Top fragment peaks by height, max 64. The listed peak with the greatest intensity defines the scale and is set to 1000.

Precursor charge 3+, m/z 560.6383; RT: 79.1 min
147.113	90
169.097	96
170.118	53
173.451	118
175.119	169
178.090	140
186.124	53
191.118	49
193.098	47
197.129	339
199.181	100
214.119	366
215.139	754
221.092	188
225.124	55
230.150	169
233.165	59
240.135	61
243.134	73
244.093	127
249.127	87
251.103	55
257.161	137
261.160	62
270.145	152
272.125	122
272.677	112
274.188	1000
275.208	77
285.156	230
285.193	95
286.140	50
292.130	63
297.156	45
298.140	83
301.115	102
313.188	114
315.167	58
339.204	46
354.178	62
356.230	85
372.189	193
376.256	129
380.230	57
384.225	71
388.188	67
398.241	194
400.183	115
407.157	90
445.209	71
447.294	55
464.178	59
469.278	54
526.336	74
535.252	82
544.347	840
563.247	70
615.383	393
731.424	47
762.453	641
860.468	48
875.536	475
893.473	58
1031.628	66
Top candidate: EIYGADGVIFAPATKK [very strong, 99%]
Modified residues: none
Calculated mass: 1678.8930 Da
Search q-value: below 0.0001
Protein: Formate--tetrahydrofolate ligase (fhs, Q8RHF4)
Residues: 442-457
Peak annotations:
mz,ion
147.11,y1 +K
275.21,y2 +K
376.26,y3 +T
447.29,y4 +A
544.35,y5 +P
272.68,y5++
615.38,y6 +A
762.45,y7 +F
875.54,y8 +I
1031.63,y10 +GV
243.13,b2 +EI
526.34,y5-H2O
225.12,b2-H2O
388.19,b3-H2O
445.21,b4-H2O
215.14,a2
169.10,internal AP
193.10,internal YG-CO
221.09,internal YG
230.15,internal TK
233.17,internal IF-CO
240.14,internal APA
244.09,internal GAD
261.16,internal IF
270.15,internal PAT
272.13,internal DGV
292.13,internal YGA
301.12,internal GADG
398.24,internal PATK
407.16,internal YGAD

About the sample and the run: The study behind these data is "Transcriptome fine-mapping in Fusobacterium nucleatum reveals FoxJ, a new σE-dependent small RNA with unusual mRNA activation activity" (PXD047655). This one is from Fusobacterium nucleatum subsp. nucleatum ATCC 23726. Sample details: strain: ATCC 23726; material: cells; genome: NZ_CP028109.1. The digesting enzyme was trypsin. MS instrument: Orbitrap Fusion | fragmentation: HCD.